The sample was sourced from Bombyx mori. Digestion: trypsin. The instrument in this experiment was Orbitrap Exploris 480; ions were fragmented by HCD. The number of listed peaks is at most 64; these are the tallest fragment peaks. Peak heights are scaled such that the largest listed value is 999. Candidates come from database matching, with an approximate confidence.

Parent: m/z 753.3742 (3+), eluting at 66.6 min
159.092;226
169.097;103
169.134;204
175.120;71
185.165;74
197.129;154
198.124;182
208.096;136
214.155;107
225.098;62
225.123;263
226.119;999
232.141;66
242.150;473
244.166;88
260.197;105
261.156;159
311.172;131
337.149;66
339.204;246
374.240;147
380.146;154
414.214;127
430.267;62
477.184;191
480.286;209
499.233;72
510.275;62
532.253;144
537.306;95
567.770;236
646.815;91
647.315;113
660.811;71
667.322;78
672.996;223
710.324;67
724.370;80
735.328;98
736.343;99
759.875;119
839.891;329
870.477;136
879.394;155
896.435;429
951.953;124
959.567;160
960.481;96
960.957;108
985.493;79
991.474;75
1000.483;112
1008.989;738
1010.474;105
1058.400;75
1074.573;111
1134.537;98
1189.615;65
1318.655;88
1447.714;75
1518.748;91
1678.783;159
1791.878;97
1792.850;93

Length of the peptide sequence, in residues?
19 residues in total.

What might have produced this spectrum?
IQPQIC(+57.02)AEEDDTRQSLNIK
Assignment confidence: 0.99

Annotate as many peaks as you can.
226.119 (internal QP) | 1008.989 (y17^2) | 242.150 (b2) | 896.435 (y15^2) | 839.891 (y14^2) | 225.123 (b2-17) | 339.204 (b3) | 672.996 (y17^3) | 480.286 (y8^2) | 198.124 (internal QP-28) | 959.567 (y8) | 1678.783 (y14) | 374.240 (y3) | 951.953 (y16-17^2) | 759.875 (y13^2) | 1000.483 (y17-17^2) | 214.155 (a2) | 260.197 (y2) | 1518.748 (y13) | 1318.655 (y11) | 244.166 (y4^2) | 1447.714 (y12) | 499.233 (internal PQIC(+57.02)) | 1189.615 (y10)